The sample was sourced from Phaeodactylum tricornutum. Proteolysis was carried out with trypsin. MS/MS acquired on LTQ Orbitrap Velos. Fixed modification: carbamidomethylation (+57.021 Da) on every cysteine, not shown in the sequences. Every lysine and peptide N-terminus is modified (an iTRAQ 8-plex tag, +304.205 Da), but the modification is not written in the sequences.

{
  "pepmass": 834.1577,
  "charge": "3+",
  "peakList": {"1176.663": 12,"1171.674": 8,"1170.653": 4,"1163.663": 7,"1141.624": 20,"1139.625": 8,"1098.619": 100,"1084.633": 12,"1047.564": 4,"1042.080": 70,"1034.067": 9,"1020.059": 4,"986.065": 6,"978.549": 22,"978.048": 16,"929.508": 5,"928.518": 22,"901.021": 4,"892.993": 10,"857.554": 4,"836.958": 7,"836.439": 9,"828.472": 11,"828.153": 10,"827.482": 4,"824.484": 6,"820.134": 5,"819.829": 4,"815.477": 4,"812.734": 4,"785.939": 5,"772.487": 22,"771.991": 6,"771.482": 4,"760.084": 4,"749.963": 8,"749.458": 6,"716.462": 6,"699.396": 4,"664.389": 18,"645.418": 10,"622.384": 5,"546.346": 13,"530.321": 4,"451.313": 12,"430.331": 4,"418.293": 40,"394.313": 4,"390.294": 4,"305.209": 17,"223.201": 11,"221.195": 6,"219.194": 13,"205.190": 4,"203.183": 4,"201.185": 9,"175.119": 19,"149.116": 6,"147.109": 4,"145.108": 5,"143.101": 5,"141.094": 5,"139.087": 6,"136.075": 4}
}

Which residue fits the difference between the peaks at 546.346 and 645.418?
Difference 99.072, in line with valine (V) (residue mass 99.068).

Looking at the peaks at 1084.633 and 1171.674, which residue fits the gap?
A gap of 87.041 fits serine (S), residue mass 87.032.

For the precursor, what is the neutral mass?
First m/z − 1.00728, then × 3: 2499.451 Da.

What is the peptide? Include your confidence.
  IQVALTAGDRSPSSILGLLER - 0.90

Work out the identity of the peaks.
175.119  y1
530.321  y4
1084.633  y10
1171.674  y11
664.389  y12^2
785.939  y15^2
836.439  y16^2
892.993  y17^2
928.518  y18^2
978.048  y19^2
1042.080  y20^2
418.293  b1
546.346  b2
645.418  b3
716.462  b4
901.021  b15^2
986.065  b17^2
1163.663  b20^2
390.294  a1
828.153  precursor-H2O^3
828.472  precursor-NH3^3
978.549  y19^2 iso1